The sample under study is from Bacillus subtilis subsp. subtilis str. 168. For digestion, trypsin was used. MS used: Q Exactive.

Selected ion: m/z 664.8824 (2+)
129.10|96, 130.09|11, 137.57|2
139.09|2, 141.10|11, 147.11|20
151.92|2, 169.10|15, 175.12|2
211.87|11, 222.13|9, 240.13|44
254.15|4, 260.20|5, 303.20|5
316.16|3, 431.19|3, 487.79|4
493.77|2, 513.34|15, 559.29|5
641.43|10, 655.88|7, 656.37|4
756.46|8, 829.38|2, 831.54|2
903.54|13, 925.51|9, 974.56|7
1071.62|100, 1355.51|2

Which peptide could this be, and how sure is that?
EKPAFDKPLGVK - high

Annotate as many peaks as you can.
129.10 -> y1-H2O; 130.09 -> y1-NH3; 141.10 -> internal-PA-CO; 147.11 -> y1; 169.10 -> internal-PA; 240.13 -> b2-H2O; 303.20 -> y3; 316.16 -> internal-PAF; 431.19 -> internal-PAFD; 487.79 -> y9(2+); 513.34 -> y5; 559.29 -> internal-PAFDK; 641.43 -> y6; 655.88 -> parent-H2O(2+); 656.37 -> parent-NH3(2+); 756.46 -> y7; 903.54 -> y8; 974.56 -> y9; 1071.62 -> y10

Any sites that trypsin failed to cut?
Missed sites: 0.

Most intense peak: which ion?
The ion at m/z 1071.62 is y10, corresponding to the last 10 residues (PAFDKPLGVK), charge 1+.